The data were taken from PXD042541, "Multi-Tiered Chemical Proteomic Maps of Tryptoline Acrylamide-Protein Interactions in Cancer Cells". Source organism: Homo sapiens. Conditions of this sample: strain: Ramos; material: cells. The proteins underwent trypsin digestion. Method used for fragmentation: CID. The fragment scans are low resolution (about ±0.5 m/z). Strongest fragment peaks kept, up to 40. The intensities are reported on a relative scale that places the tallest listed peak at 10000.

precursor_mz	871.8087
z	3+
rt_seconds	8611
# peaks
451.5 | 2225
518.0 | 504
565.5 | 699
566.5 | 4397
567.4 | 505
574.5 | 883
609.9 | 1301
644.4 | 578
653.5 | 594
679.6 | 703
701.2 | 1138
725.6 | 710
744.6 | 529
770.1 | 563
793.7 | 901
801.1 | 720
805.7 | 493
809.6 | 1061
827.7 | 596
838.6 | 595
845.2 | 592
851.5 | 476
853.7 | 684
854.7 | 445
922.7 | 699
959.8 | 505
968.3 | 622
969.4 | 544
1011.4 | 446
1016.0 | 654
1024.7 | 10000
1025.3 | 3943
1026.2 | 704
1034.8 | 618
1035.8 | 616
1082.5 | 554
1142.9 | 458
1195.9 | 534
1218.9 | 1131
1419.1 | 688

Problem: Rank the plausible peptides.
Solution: [TMTpro]-LFDEPQLASLC[Carbamidomethyl]LENIDK[TMTpro] [near certain]

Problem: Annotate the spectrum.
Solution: 451.5 is y1, 565.5 is b2, 566.5 is y2, 567.4 is y2 M+1, 574.5 is b7++, 609.9 is b8++, 653.5 is b9++, 679.6 is y3, 701.2 is b10-H2O++, 793.7 is y4, 809.6 is b4, 922.7 is y5, 1024.7 is b15++, 1025.3 is y15++, 1034.8 is b6, 1082.5 is b16++, 1195.9 is y7, 1218.9 is b8

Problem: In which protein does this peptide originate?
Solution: BTB/POZ domain-containing protein 2 (BTBD2, Q9BX70), residues 231 to 247.

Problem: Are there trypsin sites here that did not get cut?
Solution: None present.